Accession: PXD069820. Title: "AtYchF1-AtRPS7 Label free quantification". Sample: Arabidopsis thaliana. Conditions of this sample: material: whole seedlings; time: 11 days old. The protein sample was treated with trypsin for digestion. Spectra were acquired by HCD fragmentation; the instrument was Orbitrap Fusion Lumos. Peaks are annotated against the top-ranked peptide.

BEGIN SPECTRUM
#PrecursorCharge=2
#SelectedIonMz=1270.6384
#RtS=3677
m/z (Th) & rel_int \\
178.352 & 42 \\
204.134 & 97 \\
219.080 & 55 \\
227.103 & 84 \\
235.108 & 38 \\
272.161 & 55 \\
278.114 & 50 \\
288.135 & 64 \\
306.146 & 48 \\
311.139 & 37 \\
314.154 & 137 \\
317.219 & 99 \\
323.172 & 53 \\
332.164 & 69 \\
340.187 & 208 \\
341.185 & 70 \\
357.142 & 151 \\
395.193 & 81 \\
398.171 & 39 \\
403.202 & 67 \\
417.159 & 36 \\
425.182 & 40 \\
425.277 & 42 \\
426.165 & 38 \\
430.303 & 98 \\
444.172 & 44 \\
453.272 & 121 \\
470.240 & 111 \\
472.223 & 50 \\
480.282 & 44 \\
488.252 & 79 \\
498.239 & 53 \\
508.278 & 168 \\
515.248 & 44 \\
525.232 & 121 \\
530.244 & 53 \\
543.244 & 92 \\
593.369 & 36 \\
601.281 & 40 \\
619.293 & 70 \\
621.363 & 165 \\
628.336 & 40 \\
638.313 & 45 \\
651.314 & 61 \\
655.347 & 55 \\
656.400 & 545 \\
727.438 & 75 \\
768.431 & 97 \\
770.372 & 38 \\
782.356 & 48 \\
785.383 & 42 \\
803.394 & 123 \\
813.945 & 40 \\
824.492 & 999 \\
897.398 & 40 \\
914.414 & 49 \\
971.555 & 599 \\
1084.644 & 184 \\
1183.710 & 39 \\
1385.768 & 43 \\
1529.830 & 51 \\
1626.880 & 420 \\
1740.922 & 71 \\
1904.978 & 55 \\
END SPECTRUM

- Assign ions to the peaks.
  - y2, 204.134
- y3, 317.219
- y4, 430.303
- y6, 656.400
- y7, 727.438
- y8, 824.492
- y9, 971.555
- y10, 1084.644
- y11, 1183.710
- y13, 1385.768
- y15, 1529.830
- y16, 1626.880
- y16 2+, 813.945
- y17, 1740.922
- b2, 219.080
- b3, 332.164
- b4, 403.202
- b8, 914.414
- b3-H2O, 314.154
- b5-H2O, 472.223
- b6-H2O, 619.293
- b7-H2O, 782.356
- int. PE, 227.103
- int. SF, 235.108
- int. SIA, 272.161
- int. YN, 278.114
- int. ASF-H2O, 288.135
- int. ASF, 306.146
- int. FY, 311.139
- int. PEL, 340.187
- int. PGSD, 357.142
- int. PAPE, 395.193
- int. SFY, 398.171
- int. FYN, 425.182
- int. PGSDS, 444.172
- int. PELI, 453.272
- int. PAPEL, 508.278
- int. PGSDSV, 543.244
- int. PAPELI, 621.363

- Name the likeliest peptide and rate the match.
  MSIASFYNPGSDSVIFPAPELIGK [confident]

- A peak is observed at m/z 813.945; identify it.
  m/z: 813.945 | Ion: y16 2+ | Description: the last 16 residues (PGSDSVIFPAPELIGK), charge 2+

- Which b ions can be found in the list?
  b2, b3, b4 and b8.

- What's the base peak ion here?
  The peak at m/z 824.492 is assigned to y8, which represents the last 8 residues (PAPELIGK), charge 1+.

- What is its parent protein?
  1-aminocyclopropane-1-carboxylate oxidase 4 (ACO4, Q06588), residues 246 to 269.